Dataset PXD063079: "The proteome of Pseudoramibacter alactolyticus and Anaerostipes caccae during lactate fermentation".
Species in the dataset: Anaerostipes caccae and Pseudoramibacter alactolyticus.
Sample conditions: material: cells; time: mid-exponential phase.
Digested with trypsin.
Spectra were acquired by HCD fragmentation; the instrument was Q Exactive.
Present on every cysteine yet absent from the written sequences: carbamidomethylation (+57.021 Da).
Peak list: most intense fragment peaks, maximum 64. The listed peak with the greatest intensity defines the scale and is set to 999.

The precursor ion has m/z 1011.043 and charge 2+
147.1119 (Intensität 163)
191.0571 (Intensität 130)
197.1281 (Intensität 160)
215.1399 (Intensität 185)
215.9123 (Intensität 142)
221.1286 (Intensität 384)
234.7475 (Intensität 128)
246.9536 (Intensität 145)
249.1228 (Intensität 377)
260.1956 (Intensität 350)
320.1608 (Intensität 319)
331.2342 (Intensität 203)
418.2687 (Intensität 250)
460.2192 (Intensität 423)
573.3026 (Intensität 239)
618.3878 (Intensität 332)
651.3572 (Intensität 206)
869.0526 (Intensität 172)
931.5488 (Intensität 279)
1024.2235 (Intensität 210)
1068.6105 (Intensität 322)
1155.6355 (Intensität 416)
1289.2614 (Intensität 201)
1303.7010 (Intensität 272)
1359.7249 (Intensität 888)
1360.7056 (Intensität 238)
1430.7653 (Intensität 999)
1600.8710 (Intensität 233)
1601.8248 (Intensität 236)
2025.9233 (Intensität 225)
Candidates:
#1 TFATGIAGFSHVVDSLSAIK | almost certain, 99%
Modifications: none | Molecular formula: C92H145N23O28 | Theoretical neutral mass: 2020.0629 Da | Bond coverage: 13 of 19 | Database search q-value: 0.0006 | Protein match: Formate acetyltransferase (pflB, E6MHQ6) | Residues: 513-532 | Taxon: Pseudoramibacter alactolyticus | Neutral mass: 2020.071 Da
Peak identities:
- 147.11: y1
- 221.13: a2
- 249.12: b2
- 260.20: y2
- 320.16: b3
- 331.23: y3
- 418.27: y4
- 460.22: b5-H2O
- 573.30: b6-H2O
- 618.39: y6
- 931.55: y9
- 1068.61: y10
- 1155.64: y11
- 1359.72: y13
- 1430.77: y14
- 1600.87: y16